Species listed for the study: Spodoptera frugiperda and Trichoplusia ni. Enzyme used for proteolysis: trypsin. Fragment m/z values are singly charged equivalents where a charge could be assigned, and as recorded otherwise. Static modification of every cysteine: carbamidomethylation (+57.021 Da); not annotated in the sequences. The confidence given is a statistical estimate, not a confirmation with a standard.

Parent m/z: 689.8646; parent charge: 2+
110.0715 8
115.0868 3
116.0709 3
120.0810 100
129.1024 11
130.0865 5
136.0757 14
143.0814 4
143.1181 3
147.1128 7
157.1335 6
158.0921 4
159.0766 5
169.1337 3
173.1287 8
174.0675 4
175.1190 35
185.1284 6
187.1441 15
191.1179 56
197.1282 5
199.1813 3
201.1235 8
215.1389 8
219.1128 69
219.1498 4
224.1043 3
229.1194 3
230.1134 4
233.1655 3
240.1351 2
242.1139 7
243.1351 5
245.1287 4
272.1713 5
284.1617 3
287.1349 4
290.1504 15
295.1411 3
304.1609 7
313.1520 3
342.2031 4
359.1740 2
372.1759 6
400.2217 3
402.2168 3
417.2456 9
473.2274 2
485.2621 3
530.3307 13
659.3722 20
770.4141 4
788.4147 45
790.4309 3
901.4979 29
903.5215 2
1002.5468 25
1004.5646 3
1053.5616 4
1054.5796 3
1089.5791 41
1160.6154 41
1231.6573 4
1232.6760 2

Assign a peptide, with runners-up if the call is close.
FAASTIEEIIER - 0.99

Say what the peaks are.
* 175.1190 = y1
* 304.1609 = y2
* 417.2456 = y3
* 530.3307 = y4
* 659.3722 = y5
* 788.4147 = y6
* 901.4979 = y7
* 1002.5468 = y8
* 1089.5791 = y9
* 1160.6154 = y10
* 1231.6573 = y11
* 219.1128 = b2
* 290.1504 = b3
* 158.0921 = y1-NH3
* 287.1349 = y2-NH3
* 400.2217 = y3-NH3
* 359.1740 = b4-H2O
* 191.1179 = a2
* 115.0868 = internal AA-CO
* 143.0814 = internal AA
* 159.0766 = internal AS
* 187.1441 = internal TI-CO
* 197.1282 = internal TI-H2O
* 215.1389 = internal TI
* 230.1134 = internal AAS
* 243.1351 = internal IE
* 372.1759 = internal IEE
* 473.2274 = internal TIEE
* 485.2621 = internal IEEI
* 120.0810 = immonium F

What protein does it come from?
3-hydroxyisobutyryl-CoA hydrolase, mitochondrial (SFRICE_007514, A0A2H1V310, Spodoptera frugiperda), residues 247 to 258 (other genes whose proteins hold it: 2).